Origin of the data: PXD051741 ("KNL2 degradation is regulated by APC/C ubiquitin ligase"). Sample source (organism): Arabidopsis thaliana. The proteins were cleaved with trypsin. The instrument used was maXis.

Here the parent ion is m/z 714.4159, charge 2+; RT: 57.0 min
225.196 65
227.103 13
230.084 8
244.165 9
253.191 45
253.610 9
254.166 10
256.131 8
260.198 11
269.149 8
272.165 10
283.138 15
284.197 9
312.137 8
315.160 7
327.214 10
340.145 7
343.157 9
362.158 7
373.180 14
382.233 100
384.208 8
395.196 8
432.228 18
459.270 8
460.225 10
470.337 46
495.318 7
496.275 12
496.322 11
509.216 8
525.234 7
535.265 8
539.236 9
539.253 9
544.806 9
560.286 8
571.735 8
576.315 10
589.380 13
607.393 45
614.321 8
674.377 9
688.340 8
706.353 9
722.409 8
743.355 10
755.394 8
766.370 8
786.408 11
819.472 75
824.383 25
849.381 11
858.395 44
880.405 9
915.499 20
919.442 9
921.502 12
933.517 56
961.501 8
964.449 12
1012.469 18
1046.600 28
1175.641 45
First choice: (+26.02)-ILEINPDHPIIK (90%)
Modifications: an acetaldehyde adduct on the N-terminus | Matched intensity: 50% | Bond coverage: 7 of 11 | Precursor neutral mass: 1426.817 Da
Peaks accounted for:
225.196 65 a2
227.103 13 ?
230.084 8 ?
244.165 9 ?
253.191 45 b2
253.610 9 ?
254.166 10 ?
256.131 8 ?
260.198 11 y2
269.149 8 ?
272.165 10 ?
283.138 15 ?
284.197 9 ?
312.137 8 ?
315.160 7 ?
327.214 10 ?
340.145 7 ?
343.157 9 ?
362.158 7 ?
373.180 14 ?
382.233 100 b3
384.208 8 ?
395.196 8 ?
432.228 18 ?
459.270 8 ?
460.225 10 ?
470.337 46 y4
495.318 7 b4
496.275 12 ?
496.322 11 ?
509.216 8 ?
525.234 7 ?
535.265 8 ?
539.236 9 ?
539.253 9 ?
544.806 9 ?
560.286 8 internal-PDHPI
571.735 8 ?
576.315 10 ?
589.380 13 ?
607.393 45 y5
614.321 8 ?
674.377 9 ?
688.340 8 ?
706.353 9 ?
722.409 8 ?
743.355 10 ?
755.394 8 ?
766.370 8 ?
786.408 11 ?
819.472 75 y7
824.383 25 ?
849.381 11 ?
858.395 44 ?
880.405 9 ?
915.499 20 y8-H2O
919.442 9 ?
921.502 12 ?
933.517 56 y8
961.501 8 ?
964.449 12 ?
1012.469 18 ?
1046.600 28 y9
1175.641 45 y10